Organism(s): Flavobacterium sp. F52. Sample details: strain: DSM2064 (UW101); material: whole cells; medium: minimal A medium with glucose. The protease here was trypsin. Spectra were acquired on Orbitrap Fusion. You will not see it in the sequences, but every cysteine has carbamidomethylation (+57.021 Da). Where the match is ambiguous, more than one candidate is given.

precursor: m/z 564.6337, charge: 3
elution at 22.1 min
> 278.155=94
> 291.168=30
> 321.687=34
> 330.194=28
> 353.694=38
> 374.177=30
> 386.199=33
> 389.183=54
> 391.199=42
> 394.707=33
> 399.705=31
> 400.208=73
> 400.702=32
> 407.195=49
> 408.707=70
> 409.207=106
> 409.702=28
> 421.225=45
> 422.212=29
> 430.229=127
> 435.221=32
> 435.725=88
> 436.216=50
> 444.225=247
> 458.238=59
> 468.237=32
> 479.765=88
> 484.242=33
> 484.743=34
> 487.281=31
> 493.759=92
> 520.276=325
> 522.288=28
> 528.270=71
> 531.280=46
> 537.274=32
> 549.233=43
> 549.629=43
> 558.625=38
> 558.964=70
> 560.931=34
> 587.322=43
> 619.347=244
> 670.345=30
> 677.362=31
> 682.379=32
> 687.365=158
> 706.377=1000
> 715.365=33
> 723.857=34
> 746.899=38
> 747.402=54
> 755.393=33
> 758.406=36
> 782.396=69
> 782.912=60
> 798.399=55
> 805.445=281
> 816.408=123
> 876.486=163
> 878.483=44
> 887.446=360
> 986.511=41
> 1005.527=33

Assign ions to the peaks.
y2 (278.16), y6++ (353.69), y3-H2O (389.18), b7-H2O++ (399.71), y3 (407.20), b7++ (408.71), y8-NH3++ (430.23), b8-H2O++ (435.22), b8++ (444.23), b9++ (493.76), y4 (520.28), b10-H2O++ (528.27), b10++ (537.27), precursor-H2O+++ (558.63), precursor-H2O+++ M+1 (558.96), y5 (619.35), b6-NH3 (670.35), b6 (687.37), y6 (706.38), y14++ (782.40), b7-H2O (798.40), y7 (805.45), b7 (816.41), y8 (876.49), b8 (887.45), b9 (986.51), y9 (1005.53)

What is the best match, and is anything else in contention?
KKEETAEAVSVIEMK [secure]

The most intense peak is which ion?
For m/z 706.377, the assignment is y6: the last 6 residues (SVIEMK), charge 1+.

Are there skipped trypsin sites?
Total missed: 2 (after K1 and K2).